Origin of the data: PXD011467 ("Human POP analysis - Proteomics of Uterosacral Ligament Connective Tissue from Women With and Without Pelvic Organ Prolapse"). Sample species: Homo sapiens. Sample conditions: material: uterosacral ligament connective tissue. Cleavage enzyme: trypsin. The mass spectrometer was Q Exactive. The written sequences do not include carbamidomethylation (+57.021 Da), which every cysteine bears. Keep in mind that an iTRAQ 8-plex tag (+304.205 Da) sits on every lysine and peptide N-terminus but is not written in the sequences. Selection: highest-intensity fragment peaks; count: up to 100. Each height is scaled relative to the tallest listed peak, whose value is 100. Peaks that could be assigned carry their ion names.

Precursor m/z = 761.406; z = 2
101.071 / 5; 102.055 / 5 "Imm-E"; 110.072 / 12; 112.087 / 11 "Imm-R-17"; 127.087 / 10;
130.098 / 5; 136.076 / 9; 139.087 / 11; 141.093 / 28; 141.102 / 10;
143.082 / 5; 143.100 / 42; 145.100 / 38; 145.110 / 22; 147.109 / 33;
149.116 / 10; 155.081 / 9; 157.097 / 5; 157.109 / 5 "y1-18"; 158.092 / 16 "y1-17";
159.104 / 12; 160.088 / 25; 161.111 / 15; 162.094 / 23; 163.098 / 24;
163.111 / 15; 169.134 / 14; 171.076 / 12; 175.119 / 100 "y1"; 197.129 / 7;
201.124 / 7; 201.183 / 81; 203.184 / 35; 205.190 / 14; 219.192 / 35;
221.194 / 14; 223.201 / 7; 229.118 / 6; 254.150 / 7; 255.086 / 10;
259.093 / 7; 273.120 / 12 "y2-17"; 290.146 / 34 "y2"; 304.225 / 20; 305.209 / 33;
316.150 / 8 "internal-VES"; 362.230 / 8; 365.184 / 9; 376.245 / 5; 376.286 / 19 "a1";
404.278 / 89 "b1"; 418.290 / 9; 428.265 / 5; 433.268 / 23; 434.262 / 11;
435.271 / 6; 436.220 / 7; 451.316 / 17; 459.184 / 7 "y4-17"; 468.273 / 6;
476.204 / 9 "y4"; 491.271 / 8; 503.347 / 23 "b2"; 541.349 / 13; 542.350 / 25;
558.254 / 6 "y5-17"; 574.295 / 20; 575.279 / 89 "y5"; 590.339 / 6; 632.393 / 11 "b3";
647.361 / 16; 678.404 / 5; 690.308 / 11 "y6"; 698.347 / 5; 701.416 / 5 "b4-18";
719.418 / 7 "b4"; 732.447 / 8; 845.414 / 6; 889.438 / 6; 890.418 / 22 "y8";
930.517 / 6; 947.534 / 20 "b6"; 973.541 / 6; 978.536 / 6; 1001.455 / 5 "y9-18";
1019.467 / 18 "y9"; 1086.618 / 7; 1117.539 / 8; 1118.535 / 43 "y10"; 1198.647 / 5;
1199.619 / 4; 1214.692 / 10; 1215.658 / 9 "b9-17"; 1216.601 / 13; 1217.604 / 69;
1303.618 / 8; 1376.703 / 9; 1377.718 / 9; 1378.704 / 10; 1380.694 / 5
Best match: VVESLDVGQ[Deamidated]DR
ID confidence: 98%
Next best: n/a
Modified residues: deamidation on Q9
Calculated mass: 1520.7989 Da
Bonds covered: 9 of 10
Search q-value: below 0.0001
Protein match: Collagen alpha-3(VI) chain (COL6A3, P12111)
Species: Homo sapiens
Measured neutral mass: 1520.797 Da